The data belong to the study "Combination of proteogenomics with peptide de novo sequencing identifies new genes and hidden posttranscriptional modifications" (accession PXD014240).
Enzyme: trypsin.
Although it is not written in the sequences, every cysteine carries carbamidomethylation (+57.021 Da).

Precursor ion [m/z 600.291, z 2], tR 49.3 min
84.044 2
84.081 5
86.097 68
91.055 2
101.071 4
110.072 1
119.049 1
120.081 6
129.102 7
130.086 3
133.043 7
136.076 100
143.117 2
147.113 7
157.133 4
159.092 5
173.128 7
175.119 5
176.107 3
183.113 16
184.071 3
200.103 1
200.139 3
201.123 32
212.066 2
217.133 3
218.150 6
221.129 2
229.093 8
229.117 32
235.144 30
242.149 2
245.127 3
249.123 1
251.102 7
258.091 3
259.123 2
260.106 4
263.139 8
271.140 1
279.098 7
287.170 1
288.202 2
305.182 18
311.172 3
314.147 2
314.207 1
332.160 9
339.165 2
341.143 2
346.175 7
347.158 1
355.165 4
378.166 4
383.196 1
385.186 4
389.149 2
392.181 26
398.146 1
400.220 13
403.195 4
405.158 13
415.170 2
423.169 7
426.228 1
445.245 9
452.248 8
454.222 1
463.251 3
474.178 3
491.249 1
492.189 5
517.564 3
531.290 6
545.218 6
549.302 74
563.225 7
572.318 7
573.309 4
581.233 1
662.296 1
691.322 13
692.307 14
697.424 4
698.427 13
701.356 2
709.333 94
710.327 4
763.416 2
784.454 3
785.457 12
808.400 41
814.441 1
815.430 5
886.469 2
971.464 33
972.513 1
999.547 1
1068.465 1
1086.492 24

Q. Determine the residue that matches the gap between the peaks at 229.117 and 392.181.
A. Subtraction gives 163.064, which matches the residue mass of tyrosine (Y) (163.063).

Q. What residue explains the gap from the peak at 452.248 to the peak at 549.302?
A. The observed gap, 97.054, agrees with the residue mass of proline (P), 97.053.

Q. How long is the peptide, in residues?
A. It has 10 residues.

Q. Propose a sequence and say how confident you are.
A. LDYVCPFSAK [very strong, 99%]

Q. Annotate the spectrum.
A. y1 = 147.113, y2 = 218.150, y3 = 305.182, y4 = 452.248, y5 = 549.302, y6 = 709.333, y7 = 808.400, y8 = 971.464, y9 = 1086.492, b2 = 229.117, b3 = 392.181, b4 = 491.249, y1-H2O = 129.102, y1-NH3 = 130.086, y2-H2O = 200.139, y3-H2O = 287.170, y5-H2O = 531.290, y6-H2O = 691.322, y6-NH3 = 692.307, a2 = 201.123, a4 = 463.251, internal-PF-CO = 217.133, internal-YV-CO = 235.144, internal-PF = 245.127, internal-DY-CO = 251.102, internal-CP = 258.091, internal-VC = 260.106, internal-YV = 263.139, internal-DY = 279.098, internal-PFS-H2O = 314.147, internal-PFS = 332.160, internal-DYV = 378.166, internal-PFSA = 403.195, internal-CPF = 405.158, internal-YVC = 423.169, internal-CPFS = 492.189, K-NH3 immonium = 84.081, L/I immonium = 86.097, F immonium = 120.081, C(cam) immonium = 133.043, Y immonium = 136.076

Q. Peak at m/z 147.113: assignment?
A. m/z 147.113 corresponds to y1, i.e. the last residue (K), charge 1+.

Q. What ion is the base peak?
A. m/z 136.076 is assigned as Y immonium, that is, the immonium ion of tyrosine.